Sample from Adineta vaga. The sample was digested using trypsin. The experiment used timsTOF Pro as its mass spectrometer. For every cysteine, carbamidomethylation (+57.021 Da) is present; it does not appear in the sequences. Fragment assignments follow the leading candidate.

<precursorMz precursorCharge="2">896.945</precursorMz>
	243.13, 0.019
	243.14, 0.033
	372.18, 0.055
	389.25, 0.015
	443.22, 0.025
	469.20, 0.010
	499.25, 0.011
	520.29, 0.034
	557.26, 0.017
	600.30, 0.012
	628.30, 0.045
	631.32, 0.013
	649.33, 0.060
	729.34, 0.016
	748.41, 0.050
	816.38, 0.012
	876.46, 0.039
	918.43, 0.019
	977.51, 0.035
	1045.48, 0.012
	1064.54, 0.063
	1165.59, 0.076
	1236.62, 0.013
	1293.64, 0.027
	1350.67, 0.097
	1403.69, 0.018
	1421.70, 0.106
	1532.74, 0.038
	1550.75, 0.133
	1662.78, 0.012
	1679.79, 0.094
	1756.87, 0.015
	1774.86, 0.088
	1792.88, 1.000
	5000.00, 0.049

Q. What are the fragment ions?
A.
* 389.25 = y3 +NKK
* 520.29 = y4 +M
* 649.33 = y5 +E
* 748.41 = y6 +V
* 876.46 = y7 +Q
* 977.51 = y8 +T
* 1064.54 = y9 +S
* 1165.59 = y10 +T
* 1236.62 = y11 +A
* 1293.64 = y12 +G
* 1350.67 = y13 +G
* 1421.70 = y14 +A
* 1550.75 = y15 +E
* 1679.79 = y16 +E
* 243.14 = b2 +LE
* 372.18 = b3 +E
* 443.22 = b4 +A
* 557.26 = b6 +GG
* 628.30 = b7 +A
* 729.34 = b8 +T
* 816.38 = b9 +S
* 1045.48 = b11 +TQ
* 631.32 = y5-H2O
* 1403.69 = y14-H2O
* 1532.74 = y15-H2O
* 1662.78 = y16-NH3
* 600.30 = a7
* 1792.88 = precursor

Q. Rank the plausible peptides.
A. LEEAGGATSTQVEMNKK
Estimated probability: 99%

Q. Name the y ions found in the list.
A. y3, y4, y5, y6, y7, y8, y9, y10, y11, y12, y13, y14, y15 and y16.